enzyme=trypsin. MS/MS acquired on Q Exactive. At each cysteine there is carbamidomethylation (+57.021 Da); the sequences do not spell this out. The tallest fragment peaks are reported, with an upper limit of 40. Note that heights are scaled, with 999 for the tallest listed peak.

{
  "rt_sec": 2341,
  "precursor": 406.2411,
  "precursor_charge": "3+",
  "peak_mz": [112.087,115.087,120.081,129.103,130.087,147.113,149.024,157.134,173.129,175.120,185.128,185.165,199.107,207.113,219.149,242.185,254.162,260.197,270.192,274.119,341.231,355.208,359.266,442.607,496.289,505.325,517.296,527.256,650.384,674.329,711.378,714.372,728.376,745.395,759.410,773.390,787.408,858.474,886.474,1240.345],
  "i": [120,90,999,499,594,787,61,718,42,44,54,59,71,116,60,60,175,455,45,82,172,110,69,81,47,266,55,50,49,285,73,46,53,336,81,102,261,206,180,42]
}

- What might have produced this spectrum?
  AIRPEGSFVLK
Confidence: very strong

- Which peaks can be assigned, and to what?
  Imm-R-NH3	112.087
Imm-F	120.081
y1-H2O	129.103
y1-NH3	130.087
y1	147.113
a2	157.134
b2	185.128
y2-H2O	242.185
int(RP)	254.162
y2	260.197
int(IR)	270.192
b3	341.231
y3	359.266
int(IRPE)	496.289
y6	650.384
b7	711.378
y8-H2O	858.474

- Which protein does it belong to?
  Cadherin-like beta-sandwich-like domain-containing protein (HMPREF9195_01544, A0AA87TEJ3, Treponema medium), residues 432 to 442.

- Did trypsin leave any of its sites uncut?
  The peptide contains none.

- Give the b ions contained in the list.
  b2, b3 and b7.